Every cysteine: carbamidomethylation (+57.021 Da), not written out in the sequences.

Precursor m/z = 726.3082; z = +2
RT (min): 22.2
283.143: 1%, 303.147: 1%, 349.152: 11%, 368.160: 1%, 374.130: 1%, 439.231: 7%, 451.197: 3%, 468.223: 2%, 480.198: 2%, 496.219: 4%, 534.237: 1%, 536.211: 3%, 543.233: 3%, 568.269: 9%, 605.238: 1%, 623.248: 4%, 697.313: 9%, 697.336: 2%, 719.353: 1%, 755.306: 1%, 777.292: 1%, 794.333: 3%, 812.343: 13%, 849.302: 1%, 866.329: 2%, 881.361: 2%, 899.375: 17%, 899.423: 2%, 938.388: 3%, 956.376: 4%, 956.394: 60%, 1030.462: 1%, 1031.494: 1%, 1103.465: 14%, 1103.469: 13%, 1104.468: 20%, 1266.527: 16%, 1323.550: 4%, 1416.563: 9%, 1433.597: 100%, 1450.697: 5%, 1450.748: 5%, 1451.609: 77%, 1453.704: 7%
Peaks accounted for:
  439.231 y3 +TYR
  568.269 y4 +E
  697.313 y5 +E
  812.343 y6 +D
  899.375 y7 +S
  956.394 y8 +G
  1103.465 y9 +F
  1266.527 y10 +Y
  1323.550 y11 +G
  349.152 b3 +QGY
  496.219 b4 +F
  755.306 b7 +GSD
  794.333 y6-H2O
  881.361 y7-H2O
  938.388 y8-H2O
  543.233 y9-H2O^2
  536.211 b5-NH3
  623.248 b6-NH3
  866.329 b8-H2O
  468.223 a4
  1451.609 precursor
  368.160 internal GYF
Candidate sequences:
  QGYFGSDEETYR: confident
Modifications: none
Chemical formula: C63H86N16O24
Calculated monoisotopic mass: 1450.6001 Da
Mass error: +1.2 ppm
Share of listed intensity explained: 59%
Bond coverage: 9 of 11
Source protein: Sushi domain-containing protein (LOC110509015, A0A8C7RRS6)
Location: 35-46

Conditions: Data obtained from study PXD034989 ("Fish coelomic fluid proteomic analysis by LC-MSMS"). Recorded for this sample: organism: Oncorhynchus mykiss. Enzyme used for proteolysis: trypsin. Spectra from timsTOF Pro.